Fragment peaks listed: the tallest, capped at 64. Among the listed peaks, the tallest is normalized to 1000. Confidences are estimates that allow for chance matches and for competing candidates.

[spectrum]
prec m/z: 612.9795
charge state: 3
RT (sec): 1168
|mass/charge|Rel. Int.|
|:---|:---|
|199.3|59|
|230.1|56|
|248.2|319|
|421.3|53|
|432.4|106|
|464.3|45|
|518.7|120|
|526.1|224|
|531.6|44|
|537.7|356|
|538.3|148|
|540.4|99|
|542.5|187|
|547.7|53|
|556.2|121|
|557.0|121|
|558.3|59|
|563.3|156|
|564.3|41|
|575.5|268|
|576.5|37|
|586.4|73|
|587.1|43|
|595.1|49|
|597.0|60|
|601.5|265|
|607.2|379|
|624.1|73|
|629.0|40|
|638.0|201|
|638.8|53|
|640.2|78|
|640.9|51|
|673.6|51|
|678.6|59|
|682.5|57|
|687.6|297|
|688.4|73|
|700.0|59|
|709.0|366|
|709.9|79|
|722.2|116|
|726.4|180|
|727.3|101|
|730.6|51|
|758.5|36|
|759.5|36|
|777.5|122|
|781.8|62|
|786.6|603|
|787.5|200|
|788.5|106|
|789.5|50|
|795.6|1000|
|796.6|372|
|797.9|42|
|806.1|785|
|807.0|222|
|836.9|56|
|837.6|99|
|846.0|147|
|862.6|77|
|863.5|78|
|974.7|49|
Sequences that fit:
* LLGHHSISEHYVSETK | firm
Modified residues: none
Chemical formula: C81H125N23O26
Monoisotopic mass: 1835.9166 Da
Precursor mass error: +0.0 ppm
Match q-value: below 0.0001
Measured neutral mass: 1835.917 Da
Stretches of unproven order: S8-E9, S13-E14
Fragment ions: b14 2+ at 795.6; y14 2+ at 806.1; b14-H2O 2+ at 786.6; precursor-H2O 3+ at 607.2; y12 2+ at 709.0; y14 3+ at 537.7; y2 at 248.2; b12 2+ at 687.6; y15 3+ at 575.5; b11 2+ at 638.0; y6 at 726.4; y5 at 563.3; b15 2+ at 846.0; y13 2+ at 777.5; b10 2+ at 556.2; y13 3+ at 518.7; y7 2+ at 432.4; y6 M+1 at 727.3; y9 2+ or b5-H2O at 540.4; y7 at 863.5; y11 2+ at 640.2; y15 2+ at 862.6; y10 2+ at 597.0; b5 at 558.3; a2 at 199.3; y2-H2O at 230.1; b4 at 421.3; b9 at 974.7; y4 at 464.3; y5 M+1 at 564.3; b7 at 758.5

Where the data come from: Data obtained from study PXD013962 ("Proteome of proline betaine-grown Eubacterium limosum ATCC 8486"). The sample originates from Eubacterium limosum. Sample details: strain: ATCC 8486; material: cells; medium: defined medium with 50 mM proline betaine; treatment: growth substrate proline betaine. Digest: trypsin. Mass spectrometer used: Orbitrap Fusion. Fragment masses are of low resolution, good to about 0.5 m/z.